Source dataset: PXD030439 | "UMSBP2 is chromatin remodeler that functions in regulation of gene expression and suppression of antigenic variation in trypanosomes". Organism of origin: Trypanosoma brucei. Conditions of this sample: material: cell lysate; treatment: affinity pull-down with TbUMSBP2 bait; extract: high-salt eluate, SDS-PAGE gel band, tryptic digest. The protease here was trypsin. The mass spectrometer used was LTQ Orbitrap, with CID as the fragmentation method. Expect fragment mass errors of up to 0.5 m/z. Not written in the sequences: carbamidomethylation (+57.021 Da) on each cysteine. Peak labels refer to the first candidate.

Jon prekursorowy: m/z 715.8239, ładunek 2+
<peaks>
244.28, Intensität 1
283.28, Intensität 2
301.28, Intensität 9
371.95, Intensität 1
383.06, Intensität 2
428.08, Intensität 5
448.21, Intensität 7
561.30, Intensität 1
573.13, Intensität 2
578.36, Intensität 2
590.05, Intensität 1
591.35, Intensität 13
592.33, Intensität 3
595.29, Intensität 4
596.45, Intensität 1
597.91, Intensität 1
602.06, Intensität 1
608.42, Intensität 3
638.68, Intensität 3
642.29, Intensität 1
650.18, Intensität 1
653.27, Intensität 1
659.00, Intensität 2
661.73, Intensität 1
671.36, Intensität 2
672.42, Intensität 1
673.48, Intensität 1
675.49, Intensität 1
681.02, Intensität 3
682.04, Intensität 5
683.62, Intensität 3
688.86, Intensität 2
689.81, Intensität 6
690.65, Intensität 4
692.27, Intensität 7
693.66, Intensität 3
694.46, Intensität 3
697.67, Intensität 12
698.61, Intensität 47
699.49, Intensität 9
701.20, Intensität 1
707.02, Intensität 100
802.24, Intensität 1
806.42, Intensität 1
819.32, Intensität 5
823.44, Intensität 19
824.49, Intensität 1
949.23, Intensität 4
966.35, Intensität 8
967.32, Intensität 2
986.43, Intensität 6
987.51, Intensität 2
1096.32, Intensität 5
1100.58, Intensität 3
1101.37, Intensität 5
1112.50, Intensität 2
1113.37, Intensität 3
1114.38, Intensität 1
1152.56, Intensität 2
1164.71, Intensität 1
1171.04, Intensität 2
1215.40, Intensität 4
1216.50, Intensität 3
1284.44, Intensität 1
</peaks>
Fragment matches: 301.28: y3, 448.21: y4, 595.29: y5, 823.44: y7, 986.43: y8, 1100.58: y9, 1215.40: y10, 283.28: y3-H2O, 692.27: y6-NH3, 428.08: b4-NH3, 591.35: b5-NH3, 819.32: b7-NH3, 966.35: b8-NH3, 1113.37: b9-NH3, 707.02: p-H2O++, 592.33: b5-NH3 isotope, 596.45: y5 isotope, 824.49: y7 isotope, 967.32: b8-NH3 isotope, 987.51: y8 isotope, 1114.38: b9-NH3 isotope, 1216.50: y10 isotope
Peptide: QSDNYNNFFGPK, probability 99%
Mods: none
Elemental formula: C64H87N17O21
Precursor error: +4.9 ppm
Intensity explained: 57%
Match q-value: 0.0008
Protein: Ribokinase (Tb11.03.0090, Q387E8)
Protein's organism: Trypanosoma brucei
Neutral mass: 1429.633 Da
Order not shown by the fragments: Q1-S2, G10-K12